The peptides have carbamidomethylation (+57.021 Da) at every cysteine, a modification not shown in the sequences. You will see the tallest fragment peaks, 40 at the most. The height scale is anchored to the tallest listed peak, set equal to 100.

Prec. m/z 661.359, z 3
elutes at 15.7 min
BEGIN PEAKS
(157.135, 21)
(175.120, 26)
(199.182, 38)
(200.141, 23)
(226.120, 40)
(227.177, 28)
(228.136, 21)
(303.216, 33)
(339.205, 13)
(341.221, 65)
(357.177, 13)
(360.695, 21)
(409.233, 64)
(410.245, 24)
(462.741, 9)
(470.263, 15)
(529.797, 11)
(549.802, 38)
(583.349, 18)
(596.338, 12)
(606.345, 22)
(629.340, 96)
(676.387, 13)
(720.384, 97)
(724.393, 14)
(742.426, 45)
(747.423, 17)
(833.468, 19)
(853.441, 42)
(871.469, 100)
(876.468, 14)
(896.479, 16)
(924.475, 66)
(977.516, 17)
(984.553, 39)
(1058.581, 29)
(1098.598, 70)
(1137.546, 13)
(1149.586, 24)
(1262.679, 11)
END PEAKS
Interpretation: RGPVWQEAPQLPVDPHR [90%]
Modified residues: none
Matched intensity: 38%
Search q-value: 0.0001
Source protein: ATP-dependent RNA helicase DHX30 (DHX30, Q7L2E3)
Location: 424-440
Neutral mass: 1981.055 Da
Assignments:
BEGIN PEAKS
(157.135, 21) none
(175.120, 26) y1+
(199.182, 38) none
(200.141, 23) none
(226.120, 40) none
(227.177, 28) none
(228.136, 21) none
(303.216, 33) none
(339.205, 13) internal-PQL
(341.221, 65) none
(357.177, 13) none
(360.695, 21) y6++
(409.233, 64) y3+
(410.245, 24) internal-APQL
(462.741, 9) b8++
(470.263, 15) none
(529.797, 11) y9++
(549.802, 38) none
(583.349, 18) none
(596.338, 12) b5+
(606.345, 22) none
(629.340, 96) none
(676.387, 13) none
(720.384, 97) y6+
(724.393, 14) b6+
(742.426, 45) none
(747.423, 17) none
(833.468, 19) y7+
(853.441, 42) b7+
(871.469, 100) none
(876.468, 14) none
(896.479, 16) a8+
(924.475, 66) b8+
(977.516, 17) none
(984.553, 39) none
(1058.581, 29) y9+
(1098.598, 70) none
(1137.546, 13) none
(1149.586, 24) b10+
(1262.679, 11) b11+
END PEAKS

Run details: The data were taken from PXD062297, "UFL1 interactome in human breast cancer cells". The sample material stems from Homo sapiens. Sample details: strain: MDA-MB-231; material: cells; genotype: stable expression of Flag-UFL1; treatment: MG132; anti-Flag pull-down of Flag-UFL1; time: 6 h MG132; extract: anti-Flag immunoprecipitate, in-gel tryptic digest. Protease used: trypsin. MS instrument: Q Exactive | fragmentation: HCD.